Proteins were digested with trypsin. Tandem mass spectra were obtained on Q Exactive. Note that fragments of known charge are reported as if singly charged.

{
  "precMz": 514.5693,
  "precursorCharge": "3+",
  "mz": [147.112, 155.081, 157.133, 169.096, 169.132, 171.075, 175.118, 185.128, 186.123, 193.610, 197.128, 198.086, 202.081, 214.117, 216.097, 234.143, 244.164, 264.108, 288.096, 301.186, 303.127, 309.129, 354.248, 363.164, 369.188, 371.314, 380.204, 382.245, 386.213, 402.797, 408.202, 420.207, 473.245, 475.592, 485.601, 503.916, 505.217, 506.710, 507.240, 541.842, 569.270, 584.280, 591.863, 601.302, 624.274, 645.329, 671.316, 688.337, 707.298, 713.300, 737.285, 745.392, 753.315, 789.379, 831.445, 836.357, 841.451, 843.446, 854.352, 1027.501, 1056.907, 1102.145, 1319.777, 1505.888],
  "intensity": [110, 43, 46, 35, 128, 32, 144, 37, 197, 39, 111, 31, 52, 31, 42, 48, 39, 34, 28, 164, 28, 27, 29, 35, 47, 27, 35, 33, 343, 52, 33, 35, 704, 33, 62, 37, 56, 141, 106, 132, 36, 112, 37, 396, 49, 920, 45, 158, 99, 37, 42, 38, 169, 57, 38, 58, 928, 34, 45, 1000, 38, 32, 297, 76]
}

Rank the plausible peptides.
VNGHSEETSQSPNR (confident, 99%)

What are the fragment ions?
175.118 → y(1)
386.213 → y(3)
193.610 → y(3)++
473.245 → y(4)
601.302 → y(5)
688.337 → y(6)
789.379 → y(7)
214.117 → b(2)
408.202 → b(4)
624.274 → b(6)
753.315 → b(7)
854.352 → b(8)
369.188 → y(3)-NH3
584.280 → y(5)-NH3
671.316 → y(6)-NH3
713.300 → y(13)-NH3++
836.357 → b(8)-H2O
186.123 → a(2)
380.204 → a(4)
303.127 → int SQS
309.129 → int NGH

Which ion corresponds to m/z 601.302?
At m/z 601.302: y(5), corresponding to the last 5 residues (QSPNR), charge 1+.

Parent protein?
Erbin (ERBIN, Q96RT1), residues 822 to 835.

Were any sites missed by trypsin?
No.

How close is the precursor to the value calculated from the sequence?
The theoretical m/z is 514.5695, which gives an error of -0.4 ppm.